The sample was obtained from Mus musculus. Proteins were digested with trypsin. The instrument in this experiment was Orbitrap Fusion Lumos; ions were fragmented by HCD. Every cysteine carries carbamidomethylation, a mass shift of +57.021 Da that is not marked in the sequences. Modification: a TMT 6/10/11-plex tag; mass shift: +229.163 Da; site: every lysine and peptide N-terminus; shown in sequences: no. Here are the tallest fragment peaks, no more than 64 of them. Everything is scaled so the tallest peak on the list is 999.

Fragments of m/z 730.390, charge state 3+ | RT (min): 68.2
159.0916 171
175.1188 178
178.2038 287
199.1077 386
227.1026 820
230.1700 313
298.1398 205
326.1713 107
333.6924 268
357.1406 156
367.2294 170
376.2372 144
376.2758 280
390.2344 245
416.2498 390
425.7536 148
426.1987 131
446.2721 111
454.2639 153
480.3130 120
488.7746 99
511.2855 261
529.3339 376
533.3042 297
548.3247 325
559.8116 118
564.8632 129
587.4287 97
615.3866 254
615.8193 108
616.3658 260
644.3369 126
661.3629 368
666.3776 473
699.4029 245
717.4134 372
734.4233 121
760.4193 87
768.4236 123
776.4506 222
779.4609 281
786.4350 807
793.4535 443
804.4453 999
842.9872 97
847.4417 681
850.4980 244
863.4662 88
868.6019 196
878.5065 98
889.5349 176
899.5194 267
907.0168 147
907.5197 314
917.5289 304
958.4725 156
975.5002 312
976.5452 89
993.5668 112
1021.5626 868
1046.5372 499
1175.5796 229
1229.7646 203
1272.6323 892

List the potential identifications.
WLSTSIPEAQWQSSLAR, confident

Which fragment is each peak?
mz,ion
159.0916,imm. W
175.1188,y1
199.1077,internal-PE-CO
227.1026,internal-PE
230.1700,whole tag
298.1398,internal-PEA
416.2498,b1
426.1987,internal-PEAQ
446.2721,y4
529.3339,b2
533.3042,y5
616.3658,b3
644.3369,y6-NH3
661.3629,y6
699.4029,b4-H2O
717.4134,b4
776.4506,a5
786.4350,b5-H2O
804.4453,b5
847.4417,y7
889.5349,a6
899.5194,b6-H2O
917.5289,b6
958.4725,y8-NH3
975.5002,y8
1046.5372,y9
1175.5796,y10
1272.6323,y11

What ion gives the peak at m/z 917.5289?
At m/z 917.5289: b6, corresponding to the first 6 residues (WLSTSI), charge 1+.

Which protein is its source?
Fatty acid synthase (Fasn, P19096), residues 712 to 728.

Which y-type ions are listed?
y1, y4, y5, y6, y7, y8, y9, y10 and y11.